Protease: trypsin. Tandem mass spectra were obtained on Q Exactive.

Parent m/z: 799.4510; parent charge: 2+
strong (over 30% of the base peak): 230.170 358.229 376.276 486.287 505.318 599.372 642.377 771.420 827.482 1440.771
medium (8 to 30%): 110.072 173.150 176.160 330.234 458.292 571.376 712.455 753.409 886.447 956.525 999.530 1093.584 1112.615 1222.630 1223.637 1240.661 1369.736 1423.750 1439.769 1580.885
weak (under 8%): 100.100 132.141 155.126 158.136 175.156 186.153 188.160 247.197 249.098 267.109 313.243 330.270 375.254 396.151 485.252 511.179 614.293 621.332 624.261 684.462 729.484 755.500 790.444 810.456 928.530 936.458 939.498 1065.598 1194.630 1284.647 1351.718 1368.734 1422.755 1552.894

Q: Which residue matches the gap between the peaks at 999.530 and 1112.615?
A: It works out to 113.085, which fits leucine or isoleucine (L/I) (residue mass 113.084).

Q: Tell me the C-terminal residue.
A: Lysine, symbol K.

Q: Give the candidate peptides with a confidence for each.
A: {"[+229.1629]-QQILDEHEK[+229.1629]": 0.99}

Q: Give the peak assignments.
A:
230.170: intact tag
486.287: b(2)+
827.482: b(5)+
376.276: y(1)+
358.229: b(1)+
771.420: y(4)+
642.377: y(3)+
599.372: b(3)+
505.318: y(2)+
1223.637: y(8)-NH3+
956.525: b(6)+
999.530: y(6)+
330.234: a(1)+
886.447: y(5)+
712.455: b(4)+
571.376: a(3)+
458.292: a(2)+
1093.584: b(7)+
753.409: y(4)-H2O+
1112.615: y(7)+
110.072: H immonium
1222.630: b(8)+
928.530: a(6)+
267.109: internal-EH
810.456: b(5)-NH3+
790.444: prec-H2O++
684.462: a(4)+
1194.630: a(8)+
939.498: b(6)-NH3+
249.098: internal-EH-H2O
511.179: internal-DEHE
396.151: internal-EHE